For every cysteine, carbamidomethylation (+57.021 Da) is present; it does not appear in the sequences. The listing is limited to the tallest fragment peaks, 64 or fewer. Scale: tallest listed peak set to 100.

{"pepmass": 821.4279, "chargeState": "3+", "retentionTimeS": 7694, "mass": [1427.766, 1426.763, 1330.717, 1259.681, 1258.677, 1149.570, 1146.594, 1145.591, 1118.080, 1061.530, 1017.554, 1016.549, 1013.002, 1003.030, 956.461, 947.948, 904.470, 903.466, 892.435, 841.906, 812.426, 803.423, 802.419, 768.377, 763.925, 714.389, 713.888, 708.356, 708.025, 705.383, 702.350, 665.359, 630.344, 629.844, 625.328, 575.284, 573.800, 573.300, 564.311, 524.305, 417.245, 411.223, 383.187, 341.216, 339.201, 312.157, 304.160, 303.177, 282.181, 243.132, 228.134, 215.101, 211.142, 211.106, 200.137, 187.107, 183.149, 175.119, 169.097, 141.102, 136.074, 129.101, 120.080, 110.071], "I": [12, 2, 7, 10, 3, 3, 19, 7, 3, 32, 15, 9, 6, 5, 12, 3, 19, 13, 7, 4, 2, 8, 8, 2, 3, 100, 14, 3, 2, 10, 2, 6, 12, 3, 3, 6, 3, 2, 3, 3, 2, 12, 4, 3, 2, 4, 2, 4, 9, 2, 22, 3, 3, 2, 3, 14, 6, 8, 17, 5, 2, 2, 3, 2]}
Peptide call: INLPIQTFSALN[Deamidated]FRETSPEQR
Probability: 95%
Runners-up: none
Modifications: deamidation on N12
Formula: C109H172N30O35
Precursor mass error: +0.7 ppm
Matched intensity: 25%
Bonds covered: 10 of 20
Neutral mass: 2461.262 Da
Order taken from the database: I1-N2, S9-N12, F13-E19
Identified fragments:
ion	m/z
y1	175.119
y2	303.177
y9	1149.570
y9++	575.284
y13++	768.377
y14++	841.906
y15++	892.435
y16++	956.461
y17++	1013.002
y18++	1061.530
y18+++	708.025
y19++	1118.080
b2	228.134
b3	341.216
y16-NH3++	947.948
b2-NH3	211.106
a2	200.137
PIQ internal	339.201
imm. F	120.080
y18+++ M+1	708.356

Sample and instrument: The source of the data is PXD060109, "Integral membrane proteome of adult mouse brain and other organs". Organism(s): Mus musculus. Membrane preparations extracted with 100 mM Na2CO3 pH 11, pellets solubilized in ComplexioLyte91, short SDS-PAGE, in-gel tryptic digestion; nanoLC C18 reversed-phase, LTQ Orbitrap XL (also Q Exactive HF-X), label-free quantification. Experimental condition: genotype: wild type; material: bladder; extract: integral membrane fraction (carbonate-extracted); time: adult. Proteins were cut into peptides with trypsin.